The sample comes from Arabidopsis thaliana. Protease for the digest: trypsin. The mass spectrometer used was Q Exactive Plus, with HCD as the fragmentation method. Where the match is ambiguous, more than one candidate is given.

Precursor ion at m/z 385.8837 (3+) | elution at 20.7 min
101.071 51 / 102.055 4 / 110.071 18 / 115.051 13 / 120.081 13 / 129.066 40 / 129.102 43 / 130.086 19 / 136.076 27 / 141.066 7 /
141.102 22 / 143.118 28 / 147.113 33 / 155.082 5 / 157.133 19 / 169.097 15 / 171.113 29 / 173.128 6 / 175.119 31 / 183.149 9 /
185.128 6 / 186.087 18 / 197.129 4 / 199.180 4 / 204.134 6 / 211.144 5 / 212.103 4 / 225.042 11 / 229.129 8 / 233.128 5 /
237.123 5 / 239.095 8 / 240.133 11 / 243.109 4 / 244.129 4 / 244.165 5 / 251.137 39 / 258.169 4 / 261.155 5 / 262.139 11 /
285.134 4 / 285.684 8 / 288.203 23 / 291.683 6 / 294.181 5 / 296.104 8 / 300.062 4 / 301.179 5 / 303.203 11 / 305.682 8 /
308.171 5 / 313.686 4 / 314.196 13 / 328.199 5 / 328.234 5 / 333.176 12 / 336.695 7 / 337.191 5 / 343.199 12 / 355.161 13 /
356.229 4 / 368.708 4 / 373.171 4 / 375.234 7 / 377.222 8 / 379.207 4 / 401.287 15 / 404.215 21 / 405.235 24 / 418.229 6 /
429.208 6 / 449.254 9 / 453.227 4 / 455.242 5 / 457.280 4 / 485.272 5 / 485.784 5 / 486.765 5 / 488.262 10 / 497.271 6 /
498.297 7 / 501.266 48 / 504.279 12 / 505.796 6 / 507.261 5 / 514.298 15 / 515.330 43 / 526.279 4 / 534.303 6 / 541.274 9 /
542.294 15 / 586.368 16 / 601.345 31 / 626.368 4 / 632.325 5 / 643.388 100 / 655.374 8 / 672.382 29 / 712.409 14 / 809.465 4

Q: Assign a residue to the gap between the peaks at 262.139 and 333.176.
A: Here the gap is 71.037, a match for alanine (A) with its residue mass of 71.037.

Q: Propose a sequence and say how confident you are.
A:
- IGEK(gg)LPAADK 0.99

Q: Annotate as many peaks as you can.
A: 102.06 = imm E, 129.10 = y(1)-H2O, 130.09 = y(1)-NH3, 143.12 = a(2), 147.11 = y(1), 171.11 = b(2), 240.13 = int(PAA), 244.13 = y(2)-H2O, 251.14 = y(5)^2+, 262.14 = y(2), 333.18 = y(3), 355.16 = int(PAAD), 404.22 = y(4), 429.21 = int(GEK(gg)), 485.27 = int(EK(gg)L), 501.27 = y(5), 514.30 = a(4), 542.29 = b(4), 655.37 = b(5)

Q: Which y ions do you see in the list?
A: y1, y2, y3, y4 and y5.

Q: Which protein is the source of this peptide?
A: Heat shock 70 kDa protein 1 (HSP70-1, P22953), residues 564 to 573; it is shared, with other genes numbering 2.

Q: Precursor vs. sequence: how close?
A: Error in ppm: -0.2 (calculated m/z 385.8838).